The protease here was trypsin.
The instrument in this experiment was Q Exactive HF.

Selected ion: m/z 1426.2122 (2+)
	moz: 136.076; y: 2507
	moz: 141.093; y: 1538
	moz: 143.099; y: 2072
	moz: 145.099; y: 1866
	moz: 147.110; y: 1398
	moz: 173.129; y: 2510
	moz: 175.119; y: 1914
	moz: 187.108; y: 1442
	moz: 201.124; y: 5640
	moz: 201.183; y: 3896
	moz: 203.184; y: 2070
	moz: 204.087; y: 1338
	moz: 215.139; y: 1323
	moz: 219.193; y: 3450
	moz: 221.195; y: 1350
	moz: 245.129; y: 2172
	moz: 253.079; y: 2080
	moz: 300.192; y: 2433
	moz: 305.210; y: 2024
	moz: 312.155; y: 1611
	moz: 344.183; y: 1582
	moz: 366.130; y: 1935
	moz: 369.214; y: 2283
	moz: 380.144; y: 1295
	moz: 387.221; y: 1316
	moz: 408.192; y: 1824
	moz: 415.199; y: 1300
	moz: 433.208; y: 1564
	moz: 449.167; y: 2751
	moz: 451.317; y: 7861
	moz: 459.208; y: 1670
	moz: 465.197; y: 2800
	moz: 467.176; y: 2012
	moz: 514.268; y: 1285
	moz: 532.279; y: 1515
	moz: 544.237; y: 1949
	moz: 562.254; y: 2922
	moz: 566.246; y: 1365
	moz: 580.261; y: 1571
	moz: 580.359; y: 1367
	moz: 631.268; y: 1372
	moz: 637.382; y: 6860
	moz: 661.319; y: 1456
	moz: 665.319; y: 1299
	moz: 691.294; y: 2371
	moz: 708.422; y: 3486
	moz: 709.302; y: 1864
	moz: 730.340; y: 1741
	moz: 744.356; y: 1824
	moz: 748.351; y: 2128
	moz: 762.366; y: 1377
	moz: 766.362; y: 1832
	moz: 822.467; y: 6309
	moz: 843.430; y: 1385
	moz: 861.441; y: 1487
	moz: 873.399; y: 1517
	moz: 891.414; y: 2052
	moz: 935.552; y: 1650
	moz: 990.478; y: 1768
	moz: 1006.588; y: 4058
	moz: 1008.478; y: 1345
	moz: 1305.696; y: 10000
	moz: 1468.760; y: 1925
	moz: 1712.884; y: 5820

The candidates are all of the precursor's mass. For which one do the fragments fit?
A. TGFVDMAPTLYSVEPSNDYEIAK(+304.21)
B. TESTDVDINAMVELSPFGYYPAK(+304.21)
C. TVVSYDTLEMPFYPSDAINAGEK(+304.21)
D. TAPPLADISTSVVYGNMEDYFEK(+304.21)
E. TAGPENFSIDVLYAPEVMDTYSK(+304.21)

C, i.e. TVVSYDTLEMPFYPSDAINAGEK(+304.21). Counting the matched b and y ions gives 1 for A, 1 for B, 16 for C, 2 for D and 1 for E.

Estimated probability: 99%
Assignments: 136.076 imm Y, 173.129 a2, 187.108 VS internal, 201.124 b2, 215.139 TL internal, 245.129 PF internal, 300.192 b3, 344.183 TLE internal, 366.130 SYD internal, 369.214 b4-H2O, 380.144 YDT internal, 387.221 b4, 408.192 PFY internal, 451.317 y1, 459.208 DTLE internal, 465.197 VSYD internal, 467.176 SYDT internal, 532.279 b5-H2O, 580.359 y2, 637.382 y3, 665.319 b6, 708.422 y4, 748.351 b7-H2O, 766.362 b7, 822.467 y5, 861.441 b8-H2O, 935.552 y6, 990.478 b9-H2O, 1006.588 y7, 1008.478 b9, 1305.696 y10, 1468.760 y11, 1712.884 y13